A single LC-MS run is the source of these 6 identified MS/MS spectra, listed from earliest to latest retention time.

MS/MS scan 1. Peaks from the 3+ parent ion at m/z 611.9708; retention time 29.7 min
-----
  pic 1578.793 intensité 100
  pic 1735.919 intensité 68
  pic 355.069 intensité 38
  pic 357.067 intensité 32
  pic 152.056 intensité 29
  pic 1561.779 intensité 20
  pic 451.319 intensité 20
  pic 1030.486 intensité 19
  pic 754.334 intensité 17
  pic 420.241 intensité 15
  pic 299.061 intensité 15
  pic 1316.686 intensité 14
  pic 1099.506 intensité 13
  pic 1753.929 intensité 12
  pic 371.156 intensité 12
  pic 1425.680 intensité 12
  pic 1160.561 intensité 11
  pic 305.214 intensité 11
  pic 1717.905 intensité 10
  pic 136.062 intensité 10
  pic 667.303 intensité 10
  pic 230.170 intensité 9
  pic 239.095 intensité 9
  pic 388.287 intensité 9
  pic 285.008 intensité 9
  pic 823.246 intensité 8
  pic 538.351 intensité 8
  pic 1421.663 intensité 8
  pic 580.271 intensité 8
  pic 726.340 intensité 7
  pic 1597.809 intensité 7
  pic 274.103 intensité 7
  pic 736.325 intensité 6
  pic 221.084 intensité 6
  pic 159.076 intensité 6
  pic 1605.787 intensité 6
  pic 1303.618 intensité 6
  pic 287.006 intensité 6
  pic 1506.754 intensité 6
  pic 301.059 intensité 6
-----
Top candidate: [TMTpro]-DHSRDDS[Phospho]VSK[TMTpro]
Confidence: high
Protein's organism: Mus musculus
Labelled peaks:
305.214	intact tag
420.241	b1
451.319	y1
538.351	y2
1030.486	b6
1099.506	b7-98
1316.686	y9-98

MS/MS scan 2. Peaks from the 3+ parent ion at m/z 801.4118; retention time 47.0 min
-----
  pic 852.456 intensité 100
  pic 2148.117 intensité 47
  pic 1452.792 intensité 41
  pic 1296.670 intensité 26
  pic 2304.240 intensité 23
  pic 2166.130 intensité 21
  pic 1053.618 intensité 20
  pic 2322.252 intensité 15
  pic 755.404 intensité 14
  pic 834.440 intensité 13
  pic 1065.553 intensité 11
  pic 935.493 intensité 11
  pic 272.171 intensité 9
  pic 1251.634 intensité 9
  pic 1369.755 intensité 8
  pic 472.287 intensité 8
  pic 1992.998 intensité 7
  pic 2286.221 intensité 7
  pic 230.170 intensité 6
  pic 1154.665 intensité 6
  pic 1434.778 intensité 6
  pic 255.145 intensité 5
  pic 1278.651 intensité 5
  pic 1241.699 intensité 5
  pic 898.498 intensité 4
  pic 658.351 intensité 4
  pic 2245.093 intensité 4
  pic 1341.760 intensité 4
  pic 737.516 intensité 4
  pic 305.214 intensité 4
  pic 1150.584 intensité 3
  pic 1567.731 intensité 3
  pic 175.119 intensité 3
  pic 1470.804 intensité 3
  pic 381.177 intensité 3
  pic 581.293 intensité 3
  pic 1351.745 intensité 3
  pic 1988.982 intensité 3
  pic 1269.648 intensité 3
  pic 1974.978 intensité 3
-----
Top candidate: [TMTpro]-K[TMTpro]SNDTSQT[Phospho]PPGETVPR
Confidence: very high
Protein's organism: Mus musculus
Labelled peaks:
175.119	y1
255.145	y2-17
272.171	y2
305.214	intact tag
381.177	int(PPGE)
472.287	y4
581.293	int(PPGETV)
658.351	y6
737.516	b1
755.404	y7
834.440	y8-18
852.456	y8
935.493	y9-98
1053.618	b4
1150.584	y11-98
1154.665	b5
1241.699	b6
1251.634	y12-98
1341.760	a7
1351.745	b7-18
1369.755	b7
1452.792	b8-98
1567.731	y15-98

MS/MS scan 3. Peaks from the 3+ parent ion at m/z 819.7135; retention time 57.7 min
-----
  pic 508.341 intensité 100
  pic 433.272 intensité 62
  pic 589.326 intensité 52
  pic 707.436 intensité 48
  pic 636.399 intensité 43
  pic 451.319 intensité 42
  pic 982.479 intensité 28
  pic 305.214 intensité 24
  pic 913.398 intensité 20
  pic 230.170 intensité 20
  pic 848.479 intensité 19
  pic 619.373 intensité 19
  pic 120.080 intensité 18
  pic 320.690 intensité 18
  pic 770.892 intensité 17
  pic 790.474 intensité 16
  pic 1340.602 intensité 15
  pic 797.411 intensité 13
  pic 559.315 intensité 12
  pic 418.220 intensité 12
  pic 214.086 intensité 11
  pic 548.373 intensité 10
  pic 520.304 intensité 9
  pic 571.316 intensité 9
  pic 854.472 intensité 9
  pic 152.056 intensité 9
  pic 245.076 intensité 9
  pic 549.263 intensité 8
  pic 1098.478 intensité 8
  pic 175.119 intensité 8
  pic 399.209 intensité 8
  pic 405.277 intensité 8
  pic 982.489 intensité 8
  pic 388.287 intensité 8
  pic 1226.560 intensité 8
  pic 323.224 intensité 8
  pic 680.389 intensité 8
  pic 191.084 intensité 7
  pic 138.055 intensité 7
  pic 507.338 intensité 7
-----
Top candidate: [TMTpro]-QSS[Phospho]PEGQDEGGFM[Oxidation]AQGK[TMTpro]
Confidence: very high
Protein's organism: Mus musculus
Labelled peaks:
120.080	Imm-F
245.076	int(DE)
305.214	intact tag
405.277	a1
433.272	b1
451.319	y1
508.341	y2
520.304	b2
589.326	b3-98
619.373	y3-17
636.399	y3
707.436	y4
790.474	y5-64
854.472	y5
913.398	b5
1098.478	b7

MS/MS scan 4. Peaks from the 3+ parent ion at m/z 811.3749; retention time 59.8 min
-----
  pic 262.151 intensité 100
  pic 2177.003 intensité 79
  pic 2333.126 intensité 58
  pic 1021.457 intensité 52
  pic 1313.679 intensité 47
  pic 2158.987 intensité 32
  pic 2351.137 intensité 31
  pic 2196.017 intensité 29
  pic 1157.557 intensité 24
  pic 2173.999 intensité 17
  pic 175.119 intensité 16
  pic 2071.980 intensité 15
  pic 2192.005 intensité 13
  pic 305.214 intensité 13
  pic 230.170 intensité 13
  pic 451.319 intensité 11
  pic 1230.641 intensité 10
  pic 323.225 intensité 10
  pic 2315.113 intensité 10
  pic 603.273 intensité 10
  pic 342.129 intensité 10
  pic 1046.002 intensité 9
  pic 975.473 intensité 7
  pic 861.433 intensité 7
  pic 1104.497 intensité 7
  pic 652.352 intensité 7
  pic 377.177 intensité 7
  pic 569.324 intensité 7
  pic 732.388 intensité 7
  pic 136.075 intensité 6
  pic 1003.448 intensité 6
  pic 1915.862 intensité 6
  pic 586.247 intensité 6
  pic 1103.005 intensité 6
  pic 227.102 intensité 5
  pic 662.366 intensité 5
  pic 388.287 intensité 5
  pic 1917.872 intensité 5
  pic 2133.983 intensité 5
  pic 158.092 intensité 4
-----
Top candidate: [TMTpro]-TYYENVRT[Phospho]PGTYPEDSR
Confidence: very high
Protein's organism: Mus musculus
Labelled peaks:
136.075	Imm-Y
158.092	y1-17
175.119	y1
227.102	int(PE)
262.151	y2
305.214	intact tag
342.129	int(PED)
377.177	y3
569.324	b2
586.247	y5-17
603.273	y5
732.388	b3
861.433	b4
975.473	b5
1003.448	y9-18
1021.457	y9
1104.497	y10-98
1230.641	b7
1313.679	b8-98

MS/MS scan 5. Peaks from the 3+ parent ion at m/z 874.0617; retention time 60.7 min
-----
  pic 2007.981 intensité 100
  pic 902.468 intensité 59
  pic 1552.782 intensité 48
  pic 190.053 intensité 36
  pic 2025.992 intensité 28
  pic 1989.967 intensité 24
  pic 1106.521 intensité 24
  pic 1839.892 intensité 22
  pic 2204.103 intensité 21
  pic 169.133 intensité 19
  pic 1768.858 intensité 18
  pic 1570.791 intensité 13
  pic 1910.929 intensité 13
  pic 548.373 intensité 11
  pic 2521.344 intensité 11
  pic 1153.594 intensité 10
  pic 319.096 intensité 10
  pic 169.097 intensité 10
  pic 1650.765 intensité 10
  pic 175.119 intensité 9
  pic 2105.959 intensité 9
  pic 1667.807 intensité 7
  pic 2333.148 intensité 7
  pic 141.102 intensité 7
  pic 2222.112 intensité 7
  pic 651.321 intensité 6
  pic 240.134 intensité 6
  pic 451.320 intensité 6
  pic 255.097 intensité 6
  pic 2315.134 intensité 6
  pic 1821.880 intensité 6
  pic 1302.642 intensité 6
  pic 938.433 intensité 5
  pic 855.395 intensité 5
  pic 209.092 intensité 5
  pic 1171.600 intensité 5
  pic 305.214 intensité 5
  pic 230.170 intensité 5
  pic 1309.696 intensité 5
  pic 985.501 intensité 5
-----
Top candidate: [Acetyl]-M[Oxidation]EPVPAATDGGERPAT[Phospho]PSGLSASQR
Confidence: very high
Protein's organism: Mus musculus
Labelled peaks:
141.102	int(PA-28)
169.097	int(PA)
175.119	y1
190.053	b1
240.134	int(PAA)
255.097	b2-64
319.096	b2
855.395	b8
902.468	y9
985.501	y10-98
1153.594	y12-98
1309.696	y13-98
1552.782	y16-98
1650.765	y16
1667.807	y17-98
1768.858	y18-98
1839.892	y19-98
1910.929	y20-98
2007.981	y21-98
2105.959	y21
2204.103	y23-98
2333.148	y24-98

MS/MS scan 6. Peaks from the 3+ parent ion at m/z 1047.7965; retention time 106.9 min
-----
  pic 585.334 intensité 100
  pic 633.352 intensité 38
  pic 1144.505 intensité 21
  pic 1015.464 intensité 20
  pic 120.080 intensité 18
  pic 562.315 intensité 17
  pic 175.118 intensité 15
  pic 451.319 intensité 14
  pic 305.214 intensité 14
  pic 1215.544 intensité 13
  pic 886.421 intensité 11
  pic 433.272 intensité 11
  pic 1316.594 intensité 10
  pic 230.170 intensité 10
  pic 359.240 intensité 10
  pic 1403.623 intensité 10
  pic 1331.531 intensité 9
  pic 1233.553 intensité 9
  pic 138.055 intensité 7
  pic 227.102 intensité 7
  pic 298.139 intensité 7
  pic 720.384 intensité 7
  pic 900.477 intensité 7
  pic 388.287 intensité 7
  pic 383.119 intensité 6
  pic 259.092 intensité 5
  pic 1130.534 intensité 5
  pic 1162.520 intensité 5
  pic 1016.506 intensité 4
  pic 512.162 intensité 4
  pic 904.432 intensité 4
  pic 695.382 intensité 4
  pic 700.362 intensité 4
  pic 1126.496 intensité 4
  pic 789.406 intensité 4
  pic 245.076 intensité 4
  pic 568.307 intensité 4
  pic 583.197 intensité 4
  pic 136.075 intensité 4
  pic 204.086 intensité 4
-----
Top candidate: [TMTpro]-QEASS[Phospho]DEEAFLFSGEDDVTDPEALR
Confidence: high
Protein's organism: Mus musculus
Labelled peaks:
120.080	Imm-F
175.118	y1
227.102	int(PE)
245.076	int(DE)
259.092	int(EE)
298.139	int(PEA)
305.214	intact tag
359.240	y3
433.272	b1
562.315	b2
568.307	y5-17
585.334	y5
633.352	b3
700.362	y6
720.384	b4
789.406	b5-98
900.477	y8
904.432	b6-98
1130.534	y10
1162.520	b8-98
1233.553	b9-98
1316.594	y12
1331.531	b9
1403.623	y13

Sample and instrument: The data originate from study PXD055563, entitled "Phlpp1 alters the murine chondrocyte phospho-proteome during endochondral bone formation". The origin of the sample is Mus musculus. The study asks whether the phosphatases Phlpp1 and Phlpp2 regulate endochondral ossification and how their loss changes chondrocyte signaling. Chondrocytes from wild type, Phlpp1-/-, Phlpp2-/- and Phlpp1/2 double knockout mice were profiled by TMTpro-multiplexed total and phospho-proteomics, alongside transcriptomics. Conditions of this sample: material: chondrocytes; extract: phosphopeptide enriched (Fe-NTA); fraction: 11. Proteolysis: trypsin. Mass spectrometer used: Orbitrap Fusion Lumos.